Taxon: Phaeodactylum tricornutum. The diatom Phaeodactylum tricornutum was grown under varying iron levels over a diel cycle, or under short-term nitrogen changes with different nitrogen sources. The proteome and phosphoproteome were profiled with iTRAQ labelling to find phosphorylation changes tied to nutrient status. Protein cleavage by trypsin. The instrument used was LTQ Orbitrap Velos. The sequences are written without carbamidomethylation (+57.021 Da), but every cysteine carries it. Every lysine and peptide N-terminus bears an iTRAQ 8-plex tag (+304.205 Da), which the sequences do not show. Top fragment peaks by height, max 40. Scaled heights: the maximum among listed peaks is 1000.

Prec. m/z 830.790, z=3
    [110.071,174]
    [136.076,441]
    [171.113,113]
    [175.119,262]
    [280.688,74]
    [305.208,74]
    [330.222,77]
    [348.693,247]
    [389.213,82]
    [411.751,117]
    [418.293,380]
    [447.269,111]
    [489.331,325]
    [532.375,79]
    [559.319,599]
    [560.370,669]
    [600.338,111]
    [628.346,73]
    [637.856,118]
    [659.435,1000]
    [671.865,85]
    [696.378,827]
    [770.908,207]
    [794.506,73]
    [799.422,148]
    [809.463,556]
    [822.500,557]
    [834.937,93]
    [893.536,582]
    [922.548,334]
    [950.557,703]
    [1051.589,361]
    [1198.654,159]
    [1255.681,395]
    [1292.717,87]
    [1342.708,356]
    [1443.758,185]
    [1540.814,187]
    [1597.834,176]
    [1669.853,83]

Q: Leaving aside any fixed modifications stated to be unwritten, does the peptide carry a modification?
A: The answer is no.

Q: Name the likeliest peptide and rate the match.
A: {"LAAVYAGPTSGFEIIHGLVDR": "high, 99%"}

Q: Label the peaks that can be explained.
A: 110.071 -> imm H, 136.076 -> imm Y, 171.113 -> int(AV), 175.119 -> y1, 348.693 -> y6^2+, 389.213 -> y3, 418.293 -> b1, 489.331 -> b2, 532.375 -> a3, 559.319 -> y5, 560.370 -> b3, 628.346 -> y11^2+, 659.435 -> b4, 671.865 -> y12^2+, 696.378 -> y6, 770.908 -> y14^2+, 794.506 -> a5, 799.422 -> y15^2+, 809.463 -> y7, 822.500 -> b5, 834.937 -> y16^2+, 893.536 -> b6, 922.548 -> y8, 950.557 -> b7, 1051.589 -> y9, 1198.654 -> y10, 1255.681 -> y11, 1292.717 -> b11, 1342.708 -> y12, 1443.758 -> y13, 1540.814 -> y14, 1597.834 -> y15

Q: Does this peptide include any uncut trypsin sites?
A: None were missed.

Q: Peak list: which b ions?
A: b1, b2, b3, b4, b5, b6, b7 and b11.

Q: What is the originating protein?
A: phenylalanine--tRNA ligase (PHATRDRAFT_27709, B7G0G3), residues 519 to 539.